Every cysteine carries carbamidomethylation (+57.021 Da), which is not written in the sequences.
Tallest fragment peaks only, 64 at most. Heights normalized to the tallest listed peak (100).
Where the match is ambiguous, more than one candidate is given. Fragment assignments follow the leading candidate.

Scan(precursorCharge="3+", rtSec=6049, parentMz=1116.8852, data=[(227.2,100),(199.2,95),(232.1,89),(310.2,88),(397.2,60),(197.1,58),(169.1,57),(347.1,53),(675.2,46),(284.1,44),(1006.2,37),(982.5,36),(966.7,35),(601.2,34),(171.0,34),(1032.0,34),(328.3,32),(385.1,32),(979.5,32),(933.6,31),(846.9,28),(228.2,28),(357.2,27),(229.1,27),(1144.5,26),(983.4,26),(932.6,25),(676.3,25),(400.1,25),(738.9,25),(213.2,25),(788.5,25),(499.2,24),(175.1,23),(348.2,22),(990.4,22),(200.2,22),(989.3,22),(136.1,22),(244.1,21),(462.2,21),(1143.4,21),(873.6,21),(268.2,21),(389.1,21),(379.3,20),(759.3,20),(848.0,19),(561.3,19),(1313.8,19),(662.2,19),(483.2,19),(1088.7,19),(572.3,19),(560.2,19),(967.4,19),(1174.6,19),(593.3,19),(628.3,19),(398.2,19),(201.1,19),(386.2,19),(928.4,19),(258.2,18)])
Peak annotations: 175.1 y1 | 232.1 y2 | 347.1 y3 | 462.2 y4 | 561.3 y5 | 675.2 y6 | 788.5 y7 | 1143.4 y9 | 572.3 y9^2 | 738.9 y12^2 | 846.9 y14^2 | 982.5 y17^2 | 1032.0 y18^2 | 1088.7 y19^2 | 1174.6 y21^2 | 227.2 b2 | 328.3 b3 | 310.2 b3-H2O | 397.2 b4-H2O | 593.3 b6-H2O | 199.2 a2 | 136.1 immonium Y | 398.2 b4-H2O isotope | 676.3 y6 isotope
Best candidate: LLTSPVLYNGDLVVGDSEGYLHW[+31.9898]INVDDGR
Est. probability: 90%
Next best: none
Formula: C149H226N38O50; Calculated monoisotopic mass: 3347.6310 Da; Residues whose order the peaks leave open: S4-N9, G10-D11, V14-D16, S17-E18, G19-L21, H22-W23

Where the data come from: Organism of origin: Salmonella phage SPN3US. Digestion protease: trypsin. Instrument | Orbitrap Fusion Lumos. Expect fragment mass errors of up to 0.5 m/z.